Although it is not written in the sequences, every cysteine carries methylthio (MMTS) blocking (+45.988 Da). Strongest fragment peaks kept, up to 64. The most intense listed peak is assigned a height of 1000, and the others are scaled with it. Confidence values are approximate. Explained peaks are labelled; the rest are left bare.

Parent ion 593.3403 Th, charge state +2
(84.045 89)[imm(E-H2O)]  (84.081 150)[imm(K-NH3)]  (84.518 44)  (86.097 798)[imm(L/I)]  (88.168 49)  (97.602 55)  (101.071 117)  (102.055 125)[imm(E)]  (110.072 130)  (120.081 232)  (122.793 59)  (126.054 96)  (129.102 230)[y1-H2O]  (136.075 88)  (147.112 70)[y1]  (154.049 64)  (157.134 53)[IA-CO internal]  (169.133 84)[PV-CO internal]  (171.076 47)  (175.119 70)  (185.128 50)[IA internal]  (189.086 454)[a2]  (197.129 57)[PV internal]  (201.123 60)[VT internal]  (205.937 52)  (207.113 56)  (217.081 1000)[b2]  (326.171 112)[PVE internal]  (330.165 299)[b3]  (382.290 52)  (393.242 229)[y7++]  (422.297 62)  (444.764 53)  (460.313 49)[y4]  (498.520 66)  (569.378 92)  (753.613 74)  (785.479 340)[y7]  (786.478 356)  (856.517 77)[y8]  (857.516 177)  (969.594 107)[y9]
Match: SEIAPVEVTIK
Confidence: 0.99
Precursor error: +0.7 ppm
Bond coverage: 5 of 10
Protein match: 3-ketoacyl-CoA thiolase, mitochondrial isoform X1 (LOC103514425, A0A1S3DBF4)
Organism: Diaphorina citri
Order not fixed by the main ion series: S1-E2, P5-E7, V8-I10

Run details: The sample was prepared from Diaphorina citri. Digestion: trypsin. Mass spectrometer used: Q Exactive.